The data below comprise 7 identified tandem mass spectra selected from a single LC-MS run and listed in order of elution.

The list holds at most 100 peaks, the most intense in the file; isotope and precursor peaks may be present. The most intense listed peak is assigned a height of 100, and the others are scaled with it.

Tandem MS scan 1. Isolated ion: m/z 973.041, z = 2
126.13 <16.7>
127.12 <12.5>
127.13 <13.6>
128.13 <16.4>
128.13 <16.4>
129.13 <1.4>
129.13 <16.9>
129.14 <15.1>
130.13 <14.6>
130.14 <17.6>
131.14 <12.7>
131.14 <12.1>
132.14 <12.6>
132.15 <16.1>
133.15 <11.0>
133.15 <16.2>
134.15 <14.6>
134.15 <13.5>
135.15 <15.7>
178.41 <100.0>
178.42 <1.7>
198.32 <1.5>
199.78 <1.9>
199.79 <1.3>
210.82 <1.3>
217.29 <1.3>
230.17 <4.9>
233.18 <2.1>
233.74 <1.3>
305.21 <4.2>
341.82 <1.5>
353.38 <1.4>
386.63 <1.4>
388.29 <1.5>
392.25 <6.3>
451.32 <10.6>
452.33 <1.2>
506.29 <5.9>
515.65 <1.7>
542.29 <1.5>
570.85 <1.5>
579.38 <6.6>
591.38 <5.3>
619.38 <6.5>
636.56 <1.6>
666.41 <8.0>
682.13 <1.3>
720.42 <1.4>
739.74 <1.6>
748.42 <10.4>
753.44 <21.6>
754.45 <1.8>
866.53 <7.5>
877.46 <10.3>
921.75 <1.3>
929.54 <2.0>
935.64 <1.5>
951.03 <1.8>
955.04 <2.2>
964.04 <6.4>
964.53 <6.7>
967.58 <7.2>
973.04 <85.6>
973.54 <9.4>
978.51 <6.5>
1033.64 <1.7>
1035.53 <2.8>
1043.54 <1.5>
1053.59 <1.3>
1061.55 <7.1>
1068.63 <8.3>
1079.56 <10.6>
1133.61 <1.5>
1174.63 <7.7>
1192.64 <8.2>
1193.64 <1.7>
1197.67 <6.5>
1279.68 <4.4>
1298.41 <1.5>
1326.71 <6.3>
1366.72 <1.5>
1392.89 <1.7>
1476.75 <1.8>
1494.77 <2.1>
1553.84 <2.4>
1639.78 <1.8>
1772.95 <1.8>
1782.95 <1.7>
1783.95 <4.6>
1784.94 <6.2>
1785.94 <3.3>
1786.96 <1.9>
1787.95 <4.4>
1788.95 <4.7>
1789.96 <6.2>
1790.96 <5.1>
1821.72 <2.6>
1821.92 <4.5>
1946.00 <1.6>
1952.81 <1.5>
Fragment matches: 451.32 y1 +K[TMTpro], 579.38 y2 +Q, 666.41 y3 +S, 753.44 y4 +S, 866.53 y5 +I, 967.58 y6 +T, 1068.63 y7 +T, 1197.67 y8 +E, 1326.71 y9 +E, 1553.84 y11 +NI, 392.25 b1 +[TMTpro]-S, 506.29 b2 +N, 619.38 b3 +I, 748.42 b4 +E, 877.46 b5 +E, 978.51 b6 +T, 1079.56 b7 +T, 1192.64 b8 +I, 1279.68 b9 +S, 1366.72 b10 +S, 1494.77 b11 +Q, 1061.55 b7-H2O, 1174.63 b8-H2O, 1476.75 b11-H2O, 591.38 a3, 720.42 a4, 964.04 prec-H2O^2, 973.04 prec^2, 305.21 whole tag, 126.13 tag reporter, 127.12 tag reporter, 127.13 tag reporter, 128.13 tag reporter, 128.13 tag reporter, 129.13 tag reporter, 129.13 tag reporter, 129.14 tag reporter, 130.13 tag reporter, 130.14 tag reporter, 131.14 tag reporter, 131.14 tag reporter, 132.14 tag reporter, 132.15 tag reporter, 133.15 tag reporter, 133.15 tag reporter, 134.15 tag reporter, 134.15 tag reporter, 135.15 tag reporter, 452.33 y1 13C, 754.45 y4 13C, 973.54 prec^2 13C, 1193.64 b8 13C
Best hit: [TMTpro]-SNIEETTISSQK[TMTpro], probability 99%

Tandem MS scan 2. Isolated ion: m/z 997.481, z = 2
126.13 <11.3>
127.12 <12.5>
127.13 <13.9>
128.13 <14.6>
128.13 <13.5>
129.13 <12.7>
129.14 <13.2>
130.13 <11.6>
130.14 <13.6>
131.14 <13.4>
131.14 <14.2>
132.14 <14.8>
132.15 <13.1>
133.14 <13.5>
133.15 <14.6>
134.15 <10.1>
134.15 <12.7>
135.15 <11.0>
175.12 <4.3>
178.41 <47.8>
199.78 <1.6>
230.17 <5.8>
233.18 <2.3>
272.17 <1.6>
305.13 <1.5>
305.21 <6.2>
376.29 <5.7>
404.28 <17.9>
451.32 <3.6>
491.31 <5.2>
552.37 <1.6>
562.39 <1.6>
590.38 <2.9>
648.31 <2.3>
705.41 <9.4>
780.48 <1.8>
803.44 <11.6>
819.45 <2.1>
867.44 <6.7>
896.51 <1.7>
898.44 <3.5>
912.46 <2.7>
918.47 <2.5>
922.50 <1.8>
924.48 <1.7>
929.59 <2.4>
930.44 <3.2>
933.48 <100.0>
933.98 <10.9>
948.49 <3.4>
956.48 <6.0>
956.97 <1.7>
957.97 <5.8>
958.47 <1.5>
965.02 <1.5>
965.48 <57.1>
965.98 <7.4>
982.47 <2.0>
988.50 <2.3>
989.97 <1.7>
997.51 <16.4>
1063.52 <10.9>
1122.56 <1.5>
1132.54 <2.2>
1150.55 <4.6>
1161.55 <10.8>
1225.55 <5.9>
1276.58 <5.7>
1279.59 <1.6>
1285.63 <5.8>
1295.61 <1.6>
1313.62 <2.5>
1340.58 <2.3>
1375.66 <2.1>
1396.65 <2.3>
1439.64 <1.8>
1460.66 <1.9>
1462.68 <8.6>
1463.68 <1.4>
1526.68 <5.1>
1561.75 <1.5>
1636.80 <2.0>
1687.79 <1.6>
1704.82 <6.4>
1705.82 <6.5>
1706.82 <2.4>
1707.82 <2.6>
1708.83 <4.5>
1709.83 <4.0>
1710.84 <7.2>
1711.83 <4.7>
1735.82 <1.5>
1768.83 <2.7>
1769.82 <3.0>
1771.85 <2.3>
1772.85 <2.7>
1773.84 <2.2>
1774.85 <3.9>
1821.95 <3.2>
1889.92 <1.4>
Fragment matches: 175.12 y1 +R, 404.28 b1 +[TMTpro]-V, 491.31 b2 +S, 590.38 b3 +V, 705.41 b4 +D, 819.45 b5 +N, 948.49 b6 +E, 1063.52 b7 +D, 1150.55 b8 +S, 1313.62 b9 +Y, 1460.66 b10 +M[Oxidation], 305.13 y2-NH3, 867.44 y7-CH4SO, 982.47 y8-CH4SO, 1225.55 y10-CH4SO, 1340.58 y11-CH4SO, 1439.64 y12-CH4SO, 1526.68 y13-CH4SO, 1132.54 b8-H2O, 1295.61 b9-H2O, 1396.65 b10-CH4SO, 376.29 a1, 562.39 a3, 1122.56 a8, 1285.63 a9, 965.48 prec-CH4SO^2, 305.21 whole tag, 126.13 tag reporter, 127.12 tag reporter, 127.13 tag reporter, 128.13 tag reporter, 128.13 tag reporter, 129.13 tag reporter, 129.14 tag reporter, 130.13 tag reporter, 130.14 tag reporter, 131.14 tag reporter, 131.14 tag reporter, 132.14 tag reporter, 132.15 tag reporter, 133.14 tag reporter, 133.15 tag reporter, 134.15 tag reporter, 134.15 tag reporter, 135.15 tag reporter, 965.98 prec-CH4SO^2 13C
Best hit: [TMTpro]-VSVDNEDSYM[Oxidation]LVM[Oxidation]R, probability 99%

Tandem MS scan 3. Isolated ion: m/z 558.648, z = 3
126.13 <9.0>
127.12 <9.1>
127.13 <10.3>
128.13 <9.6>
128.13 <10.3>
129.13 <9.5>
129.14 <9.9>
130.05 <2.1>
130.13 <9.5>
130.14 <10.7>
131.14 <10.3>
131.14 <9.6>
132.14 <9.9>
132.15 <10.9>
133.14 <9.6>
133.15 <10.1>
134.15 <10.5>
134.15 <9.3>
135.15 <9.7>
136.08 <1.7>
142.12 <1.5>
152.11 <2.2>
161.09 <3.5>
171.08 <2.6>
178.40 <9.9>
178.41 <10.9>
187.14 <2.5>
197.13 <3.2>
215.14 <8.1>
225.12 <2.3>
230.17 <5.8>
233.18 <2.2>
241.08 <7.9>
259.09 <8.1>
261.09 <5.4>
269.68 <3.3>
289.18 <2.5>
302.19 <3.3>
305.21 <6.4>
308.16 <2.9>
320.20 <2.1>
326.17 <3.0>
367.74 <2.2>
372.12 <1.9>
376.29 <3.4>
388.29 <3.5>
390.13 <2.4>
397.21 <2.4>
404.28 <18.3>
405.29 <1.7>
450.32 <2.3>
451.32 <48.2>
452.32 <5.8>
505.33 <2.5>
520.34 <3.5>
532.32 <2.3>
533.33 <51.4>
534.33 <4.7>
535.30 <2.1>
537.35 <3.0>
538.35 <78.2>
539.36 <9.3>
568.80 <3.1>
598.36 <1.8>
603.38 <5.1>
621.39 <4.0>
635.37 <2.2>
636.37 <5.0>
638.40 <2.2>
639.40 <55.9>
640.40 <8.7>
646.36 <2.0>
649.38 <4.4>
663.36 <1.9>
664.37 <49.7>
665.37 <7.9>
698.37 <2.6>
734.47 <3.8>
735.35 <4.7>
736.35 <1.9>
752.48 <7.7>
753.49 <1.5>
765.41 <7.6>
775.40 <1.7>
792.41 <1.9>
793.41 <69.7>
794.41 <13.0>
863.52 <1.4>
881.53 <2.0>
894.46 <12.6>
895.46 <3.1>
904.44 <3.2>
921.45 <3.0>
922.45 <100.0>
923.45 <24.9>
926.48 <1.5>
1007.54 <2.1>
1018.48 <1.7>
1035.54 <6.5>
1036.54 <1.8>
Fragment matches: 451.32 y1 +K[TMTpro], 538.35 y2 +S, 269.68 y2^2, 639.40 y3 +T, 320.20 y3^2, 752.48 y4 +L, 881.53 y5 +E, 404.28 b1 +[TMTpro]-V, 533.33 b2 +E, 664.37 b3 +M, 793.41 b4 +E, 922.45 b5 +E, 1035.54 b6 +L, 520.34 y2-H2O, 621.39 y3-H2O, 734.47 y4-H2O, 367.74 y4-H2O^2, 863.52 y5-H2O, 646.36 b3-H2O, 775.40 b4-H2O, 904.44 b5-H2O, 376.29 a1, 505.33 a2, 636.37 a3, 765.41 a4, 894.46 a5, 1007.54 a6, 187.14 int LT-CO, 197.13 int LT-H2O, 215.14 int LT, 241.08 int EE-H2O, 259.09 int EE, 261.09 int EM, 372.12 int EME-H2O, 390.13 int EME, 305.21 whole tag, 126.13 tag reporter, 127.12 tag reporter, 127.13 tag reporter, 128.13 tag reporter, 128.13 tag reporter, 129.13 tag reporter, 129.14 tag reporter, 130.13 tag reporter, 130.14 tag reporter, 131.14 tag reporter, 131.14 tag reporter, 132.14 tag reporter, 132.15 tag reporter, 133.14 tag reporter, 133.15 tag reporter, 134.15 tag reporter, 134.15 tag reporter, 135.15 tag reporter, 405.29 b1 13C, 452.32 y1 13C, 534.33 b2 13C, 539.36 y2 13C, 640.40 y3 13C, 665.37 b3 13C, 753.49 y4 13C, 794.41 b4 13C, 895.46 a5 13C, 923.45 b5 13C, 1036.54 b6 13C
Best hit: [TMTpro]-VEMEELTSK[TMTpro], probability 99%

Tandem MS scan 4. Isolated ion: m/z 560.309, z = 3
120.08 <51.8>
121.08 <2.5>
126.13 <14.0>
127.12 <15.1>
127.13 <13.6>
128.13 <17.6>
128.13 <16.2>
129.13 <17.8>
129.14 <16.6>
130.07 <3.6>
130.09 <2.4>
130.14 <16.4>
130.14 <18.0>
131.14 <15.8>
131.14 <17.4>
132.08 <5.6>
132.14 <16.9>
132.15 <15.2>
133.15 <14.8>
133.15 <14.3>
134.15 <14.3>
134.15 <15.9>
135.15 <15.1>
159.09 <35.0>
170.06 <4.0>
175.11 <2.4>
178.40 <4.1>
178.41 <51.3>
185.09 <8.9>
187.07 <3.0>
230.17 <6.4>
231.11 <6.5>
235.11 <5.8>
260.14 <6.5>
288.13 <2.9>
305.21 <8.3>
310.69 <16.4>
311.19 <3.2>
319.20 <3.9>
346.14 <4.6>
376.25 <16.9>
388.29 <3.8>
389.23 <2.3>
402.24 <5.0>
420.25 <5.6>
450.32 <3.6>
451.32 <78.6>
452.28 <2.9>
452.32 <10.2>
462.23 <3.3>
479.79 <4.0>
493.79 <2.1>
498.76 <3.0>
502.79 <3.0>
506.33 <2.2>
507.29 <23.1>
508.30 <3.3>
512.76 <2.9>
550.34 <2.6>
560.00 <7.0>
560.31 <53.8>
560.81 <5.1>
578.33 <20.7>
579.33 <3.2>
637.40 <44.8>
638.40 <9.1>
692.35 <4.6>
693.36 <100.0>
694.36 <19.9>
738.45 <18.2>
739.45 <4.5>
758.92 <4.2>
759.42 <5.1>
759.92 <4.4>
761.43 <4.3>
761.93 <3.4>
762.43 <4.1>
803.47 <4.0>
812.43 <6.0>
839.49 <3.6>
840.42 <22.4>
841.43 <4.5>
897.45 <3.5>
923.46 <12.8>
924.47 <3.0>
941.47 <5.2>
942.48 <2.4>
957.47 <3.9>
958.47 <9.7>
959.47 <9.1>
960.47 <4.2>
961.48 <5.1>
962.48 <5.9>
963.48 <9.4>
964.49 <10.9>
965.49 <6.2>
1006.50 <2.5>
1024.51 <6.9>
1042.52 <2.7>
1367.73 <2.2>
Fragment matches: 451.32 y1 +K[TMTpro], 637.40 y2 +W, 319.20 y2^2, 738.45 y3 +T, 839.49 y4 +T, 420.25 y4^2, 493.79 y5^2 +F, 376.25 b1 +[TMTpro]-A, 507.29 b2 +M, 578.33 b3 +A, 693.36 b4 +D, 840.42 b5 +F, 941.47 b6 +T, 1042.52 b7 +T, 310.69 y2-NH3^2, 923.46 b6-H2O, 1024.51 b7-H2O, 550.34 a3, 812.43 a5, 560.31 prec^3, 187.07 int AD, 260.14 int TW-CO, 288.13 int TW, 120.08 immonium F, 159.09 immonium W, 305.21 whole tag, 126.13 tag reporter, 127.12 tag reporter, 127.13 tag reporter, 128.13 tag reporter, 128.13 tag reporter, 129.13 tag reporter, 129.14 tag reporter, 130.14 tag reporter, 130.14 tag reporter, 131.14 tag reporter, 131.14 tag reporter, 132.14 tag reporter, 132.15 tag reporter, 133.15 tag reporter, 133.15 tag reporter, 134.15 tag reporter, 134.15 tag reporter, 135.15 tag reporter, 121.08 immonium F 13C, 311.19 y2-NH3^2 13C, 452.32 y1 13C, 508.30 b2 13C, 579.33 b3 13C, 638.40 y2 13C, 694.36 b4 13C, 739.45 y3 13C, 841.43 b5 13C, 924.47 b6-H2O 13C, 942.48 b6 13C
Best hit: [TMTpro]-AMADFTTWK[TMTpro], probability 99%

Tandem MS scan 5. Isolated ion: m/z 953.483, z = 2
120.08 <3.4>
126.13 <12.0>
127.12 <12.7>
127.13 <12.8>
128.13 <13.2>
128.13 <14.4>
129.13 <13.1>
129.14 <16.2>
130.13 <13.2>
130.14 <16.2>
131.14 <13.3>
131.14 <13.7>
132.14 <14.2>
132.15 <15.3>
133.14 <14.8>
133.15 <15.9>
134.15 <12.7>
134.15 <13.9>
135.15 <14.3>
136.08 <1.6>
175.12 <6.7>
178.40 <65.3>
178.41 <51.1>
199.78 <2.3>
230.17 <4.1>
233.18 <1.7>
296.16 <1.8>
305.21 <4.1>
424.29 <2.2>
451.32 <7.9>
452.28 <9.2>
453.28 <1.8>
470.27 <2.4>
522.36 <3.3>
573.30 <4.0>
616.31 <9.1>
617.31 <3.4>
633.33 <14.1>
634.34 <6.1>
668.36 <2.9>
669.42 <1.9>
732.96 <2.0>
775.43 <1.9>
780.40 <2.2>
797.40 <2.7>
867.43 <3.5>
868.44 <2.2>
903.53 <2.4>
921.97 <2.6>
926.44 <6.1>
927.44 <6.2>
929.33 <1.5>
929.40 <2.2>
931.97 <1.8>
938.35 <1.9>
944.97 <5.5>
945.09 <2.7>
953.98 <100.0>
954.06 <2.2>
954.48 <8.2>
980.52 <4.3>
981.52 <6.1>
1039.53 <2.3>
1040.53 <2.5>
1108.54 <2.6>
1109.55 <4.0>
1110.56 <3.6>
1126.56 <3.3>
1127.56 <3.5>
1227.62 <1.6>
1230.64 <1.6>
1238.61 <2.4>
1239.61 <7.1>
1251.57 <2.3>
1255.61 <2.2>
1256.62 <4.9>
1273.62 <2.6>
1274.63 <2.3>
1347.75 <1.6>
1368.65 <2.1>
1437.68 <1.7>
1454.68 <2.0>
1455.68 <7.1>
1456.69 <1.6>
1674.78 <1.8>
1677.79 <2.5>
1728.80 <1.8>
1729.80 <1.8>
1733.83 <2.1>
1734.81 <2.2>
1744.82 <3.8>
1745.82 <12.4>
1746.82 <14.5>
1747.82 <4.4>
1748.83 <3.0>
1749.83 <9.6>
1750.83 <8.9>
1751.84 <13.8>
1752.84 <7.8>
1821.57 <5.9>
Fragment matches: 175.12 y1 +R, 633.33 y5, 780.40 y6 +F, 867.43 y7 +S, 980.52 y8 +I, 1238.61 y10 +EE, 1454.68 y12 +SE, 452.28 b1 +[TMTpro]-F, 668.36 b3 +SE, 797.40 b4 +E, 926.44 b5 +E, 1039.53 b6 +I, 1126.56 b7 +S, 1273.62 b8 +F, 616.31 y5-NH3, 1108.54 b7-H2O, 1255.61 b8-H2O, 424.29 a1, 944.97 prec-NH3^2, 296.16 int PPT, 120.08 immonium F, 136.08 immonium Y, 305.21 whole tag, 126.13 tag reporter, 127.12 tag reporter, 127.13 tag reporter, 128.13 tag reporter, 128.13 tag reporter, 129.13 tag reporter, 129.14 tag reporter, 130.13 tag reporter, 130.14 tag reporter, 131.14 tag reporter, 131.14 tag reporter, 132.14 tag reporter, 132.15 tag reporter, 133.14 tag reporter, 133.15 tag reporter, 134.15 tag reporter, 134.15 tag reporter, 135.15 tag reporter, 453.28 b1 13C, 617.31 y5-NH3 13C, 634.34 y5 13C, 868.44 y7 13C, 927.44 b5 13C, 1040.53 b6 13C, 1127.56 b7 13C, 1274.63 b8 13C
Best hit: [TMTpro]-FSEEEISFPPTYR, probability 99%

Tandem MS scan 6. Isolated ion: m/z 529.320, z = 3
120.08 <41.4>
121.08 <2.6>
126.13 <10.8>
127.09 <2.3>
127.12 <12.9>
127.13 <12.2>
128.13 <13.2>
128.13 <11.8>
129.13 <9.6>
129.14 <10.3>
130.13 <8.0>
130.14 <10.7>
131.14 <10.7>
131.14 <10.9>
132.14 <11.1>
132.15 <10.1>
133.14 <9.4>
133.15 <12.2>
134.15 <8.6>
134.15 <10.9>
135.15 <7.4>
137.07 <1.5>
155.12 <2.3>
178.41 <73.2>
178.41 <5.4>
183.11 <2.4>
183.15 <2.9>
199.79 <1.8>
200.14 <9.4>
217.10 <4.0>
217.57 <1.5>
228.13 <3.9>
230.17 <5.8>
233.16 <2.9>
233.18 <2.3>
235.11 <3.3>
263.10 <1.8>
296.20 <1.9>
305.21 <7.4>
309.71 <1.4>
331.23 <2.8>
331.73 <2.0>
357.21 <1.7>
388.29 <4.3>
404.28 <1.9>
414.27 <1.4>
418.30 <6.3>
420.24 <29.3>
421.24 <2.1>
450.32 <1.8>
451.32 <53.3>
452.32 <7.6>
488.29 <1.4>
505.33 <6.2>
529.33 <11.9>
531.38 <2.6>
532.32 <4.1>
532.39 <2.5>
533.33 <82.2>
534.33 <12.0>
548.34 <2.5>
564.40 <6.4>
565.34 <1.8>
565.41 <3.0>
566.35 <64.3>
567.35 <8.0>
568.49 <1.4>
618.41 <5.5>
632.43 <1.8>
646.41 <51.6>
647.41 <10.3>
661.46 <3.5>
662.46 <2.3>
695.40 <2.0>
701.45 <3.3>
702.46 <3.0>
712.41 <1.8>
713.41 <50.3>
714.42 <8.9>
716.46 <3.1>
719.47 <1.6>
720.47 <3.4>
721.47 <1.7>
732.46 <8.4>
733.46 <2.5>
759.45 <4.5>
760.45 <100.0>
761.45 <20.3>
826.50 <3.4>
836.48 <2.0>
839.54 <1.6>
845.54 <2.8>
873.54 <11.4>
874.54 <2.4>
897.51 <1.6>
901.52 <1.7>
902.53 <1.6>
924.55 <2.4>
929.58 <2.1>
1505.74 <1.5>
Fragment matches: 451.32 y1 +K[TMTpro], 566.35 y2 +D, 713.41 y3 +F, 357.21 y3^2, 826.50 y4 +I, 420.24 b1 +[TMTpro]-D, 533.33 b2 +L, 646.41 b3 +I, 760.45 b4 +N, 873.54 b5 +I, 548.34 y2-H2O, 695.40 y3-H2O, 505.33 a2, 618.41 a3, 732.46 a4, 845.54 a5, 200.14 int IN-CO, 228.13 int IN, 235.11 int FD-CO, 263.10 int FD, 120.08 immonium F, 305.21 whole tag, 126.13 tag reporter, 127.12 tag reporter, 127.13 tag reporter, 128.13 tag reporter, 128.13 tag reporter, 129.13 tag reporter, 129.14 tag reporter, 130.13 tag reporter, 130.14 tag reporter, 131.14 tag reporter, 131.14 tag reporter, 132.14 tag reporter, 132.15 tag reporter, 133.14 tag reporter, 133.15 tag reporter, 134.15 tag reporter, 134.15 tag reporter, 135.15 tag reporter, 121.08 immonium F 13C, 421.24 b1 13C, 452.32 y1 13C, 534.33 b2 13C, 567.35 y2 13C, 647.41 b3 13C, 714.42 y3 13C, 733.46 a4 13C, 761.45 b4 13C, 874.54 b5 13C
Best hit: [TMTpro]-DLINIFDK[TMTpro], probability 99%

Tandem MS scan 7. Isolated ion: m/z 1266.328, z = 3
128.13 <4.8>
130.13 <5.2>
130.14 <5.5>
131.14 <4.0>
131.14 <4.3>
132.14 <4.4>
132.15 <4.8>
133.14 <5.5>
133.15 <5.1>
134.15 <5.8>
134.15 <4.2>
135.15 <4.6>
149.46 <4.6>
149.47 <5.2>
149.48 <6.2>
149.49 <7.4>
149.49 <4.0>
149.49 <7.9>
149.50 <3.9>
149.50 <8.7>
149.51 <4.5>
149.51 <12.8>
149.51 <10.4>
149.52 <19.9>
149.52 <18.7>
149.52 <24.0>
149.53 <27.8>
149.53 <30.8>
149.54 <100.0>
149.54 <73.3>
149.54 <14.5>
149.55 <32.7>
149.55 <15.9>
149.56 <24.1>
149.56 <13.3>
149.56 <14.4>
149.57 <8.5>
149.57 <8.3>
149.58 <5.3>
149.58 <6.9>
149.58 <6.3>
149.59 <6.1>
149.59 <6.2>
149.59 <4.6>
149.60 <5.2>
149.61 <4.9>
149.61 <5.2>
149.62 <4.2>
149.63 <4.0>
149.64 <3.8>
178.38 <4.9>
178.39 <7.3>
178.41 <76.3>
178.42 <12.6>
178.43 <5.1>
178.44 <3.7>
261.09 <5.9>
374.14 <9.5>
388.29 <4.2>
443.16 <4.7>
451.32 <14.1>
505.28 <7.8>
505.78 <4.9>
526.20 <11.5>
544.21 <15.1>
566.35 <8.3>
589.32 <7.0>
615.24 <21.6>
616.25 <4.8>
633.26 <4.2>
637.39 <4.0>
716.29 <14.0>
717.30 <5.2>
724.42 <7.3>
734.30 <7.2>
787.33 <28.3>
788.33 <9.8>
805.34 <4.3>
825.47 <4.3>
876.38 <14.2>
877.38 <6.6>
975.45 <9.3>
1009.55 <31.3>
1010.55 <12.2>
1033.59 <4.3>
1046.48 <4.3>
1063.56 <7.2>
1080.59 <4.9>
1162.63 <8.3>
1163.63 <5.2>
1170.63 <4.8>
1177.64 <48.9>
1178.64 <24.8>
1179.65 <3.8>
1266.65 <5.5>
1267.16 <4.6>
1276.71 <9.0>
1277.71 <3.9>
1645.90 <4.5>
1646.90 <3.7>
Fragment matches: 451.32 y1 +K[TMTpro], 566.35 y2 +D, 637.39 y3 +A, 724.42 y4 +S, 825.47 y5 +T, 1009.55 y7 +PS, 505.28 y7^2, 1080.59 y8 +A, 1177.64 y9 +P, 589.32 y9^2, 1276.71 y10 +V, 1033.59 y14^2, 374.14 b3 +[Acetyl]-AME, 633.26 b6 +STA, 734.30 b7 +T, 805.34 b8 +A, 876.38 b9 +A, 975.45 b10 +V, 1046.48 b11 +A, 1063.56 y8-NH3, 443.16 b4-H2O, 544.21 b5-H2O, 615.24 b6-H2O, 716.29 b7-H2O, 787.33 b8-H2O, 128.13 tag reporter, 130.13 tag reporter, 130.14 tag reporter, 131.14 tag reporter, 131.14 tag reporter, 132.14 tag reporter, 132.15 tag reporter, 133.14 tag reporter, 133.15 tag reporter, 134.15 tag reporter, 134.15 tag reporter, 135.15 tag reporter, 505.78 y7^2 13C, 616.25 b6-H2O 13C, 717.30 b7-H2O 13C, 788.33 b8-H2O 13C, 877.38 b9 13C, 1010.55 y7 13C, 1178.64 y9 13C, 1179.65 y9 13C2, 1277.71 y10 13C
Best hit: [Acetyl]-AMESTATAAVAAELVSADK[TMTpro]IEDVPAPSTSADK[TMTpro], probability 99%

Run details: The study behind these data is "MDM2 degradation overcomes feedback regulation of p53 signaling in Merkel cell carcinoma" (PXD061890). Species sampled: Homo sapiens. The study tests whether degrading MDM2 (KTX-049, KT-253) activates p53 more potently than inhibiting it (DS-3032) in Merkel cell carcinoma. In this dataset, virus-positive MCC cell lines MKL-1 and WaGa were treated in triplicate with DMSO, KTX-049 or DS-3032 for 1 or 24 h. Their proteomes were profiled by TMT multiplexing, with each run being one fraction of a cell-line plex. Enzyme used for proteolysis: trypsin. Acquisition: HCD on Orbitrap Fusion Lumos.